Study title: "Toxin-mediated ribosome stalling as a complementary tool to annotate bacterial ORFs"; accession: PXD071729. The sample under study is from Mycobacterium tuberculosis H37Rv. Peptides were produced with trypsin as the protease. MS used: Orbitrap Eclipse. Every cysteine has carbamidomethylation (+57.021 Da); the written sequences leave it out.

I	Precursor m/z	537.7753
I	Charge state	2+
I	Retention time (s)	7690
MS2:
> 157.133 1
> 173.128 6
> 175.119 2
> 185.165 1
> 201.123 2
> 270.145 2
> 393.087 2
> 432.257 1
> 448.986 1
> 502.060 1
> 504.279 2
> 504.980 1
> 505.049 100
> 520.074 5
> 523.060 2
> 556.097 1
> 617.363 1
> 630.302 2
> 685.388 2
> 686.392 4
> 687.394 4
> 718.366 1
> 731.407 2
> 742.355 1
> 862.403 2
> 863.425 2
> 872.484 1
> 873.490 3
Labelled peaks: y1 +R = 175.119 | y4 +DLT = 504.279 | y5 +I = 617.363 | y6 +N = 731.407
Best match: DDLNIDLTR
Est. probability: 90%
Modifications: none
Elemental formula: C44H75N13O18
Error: +0.7 ppm
Share of listed intensity explained: 5%
Backbone bonds with an ion: 4 of 8
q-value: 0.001
Protein match: Acyl carrier protein MbtL (mbtL, P9WQF1)
Protein's organism: Mycobacterium tuberculosis
Observed mass: 1073.536 Da
Residues the ladder does not order: D1-L3, D6-T8